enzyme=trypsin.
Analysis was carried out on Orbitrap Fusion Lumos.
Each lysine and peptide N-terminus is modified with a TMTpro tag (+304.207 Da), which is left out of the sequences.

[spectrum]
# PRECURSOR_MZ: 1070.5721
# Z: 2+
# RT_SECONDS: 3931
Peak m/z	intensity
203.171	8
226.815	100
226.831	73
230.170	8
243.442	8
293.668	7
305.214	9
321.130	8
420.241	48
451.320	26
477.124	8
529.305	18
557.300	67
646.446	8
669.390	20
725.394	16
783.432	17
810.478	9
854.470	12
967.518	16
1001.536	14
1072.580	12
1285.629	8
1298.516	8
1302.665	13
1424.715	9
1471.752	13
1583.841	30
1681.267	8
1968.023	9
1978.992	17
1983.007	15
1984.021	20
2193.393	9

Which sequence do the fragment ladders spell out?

Precursor record: m/z 1070.5721 | charge 2+ | neutral mass 2139.130 Da.

y ladder as read from the C-terminus, with water plus a proton (19.018) as the base:
y1 451.320: +432.302 = K(+304.21)
y3 669.390: +218.070 = a gap (could be A + M(+15.99), or M + S, in either order)
y4 783.432: +114.042 = N
y5 854.470: +71.038 = A
y6 1001.536: +147.066 = F
y7 1072.580: +71.044 = A
y9 1302.665: +230.085 = a gap (could be E + T, in either order)
y? 1583.841: +281.176 = an unassigned stretch
Delta mass, final y ion to intact peptide (MH+): 556.30 = a gap (could be D + H, after taking off the terminal +304.21, in either order)

b series, N-terminal end first, starting from the mass of a proton (1.007):
b1 420.241: +419.234 = D with the terminal +304.21
b2 557.300: +137.059 = H
b4 725.394: +168.094 = a gap (could be A + P, in either order)
b6 967.518: +242.124 = a gap (could be E + L/I, in either order)
b? 1471.752: +504.234 = an unassigned stretch
MH+ less water exceeds the last b ion by 650.37, corresponding to an unassigned stretch

b 725.394 plus y 1302.665 differs from the neutral mass plus two protons by 113.09 = L/I
b 967.518 plus y 1302.665 differs from the neutral mass plus two protons by 129.04 = E
b 967.518 plus y 1072.580 differs from the neutral mass plus two protons by 101.05 = T

Reading, N- to C-terminus: DH[gap 168.094]LETAFAN[gap 218.070]K (unresolved stretches are given as masses). Each L may be isoleucine.

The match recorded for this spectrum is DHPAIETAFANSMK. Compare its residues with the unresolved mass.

Gap 168.094 -> PA (168.090)
Gap 218.070 -> SM (218.073)
Whole peptide: calculated 2139.128 Da, measured 2139.130.

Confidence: 99%
Assigned peaks:
intact tag 305.214
b1 420.241
y1 451.320
a2 529.305
b2 557.300
y3 669.390
b4 725.394
y4 783.432
y5 854.470
b6 967.518
y6 1001.536
y7 1072.580
y9-NH3 1285.629
y9 1302.665
b11 1471.752
y12 1583.841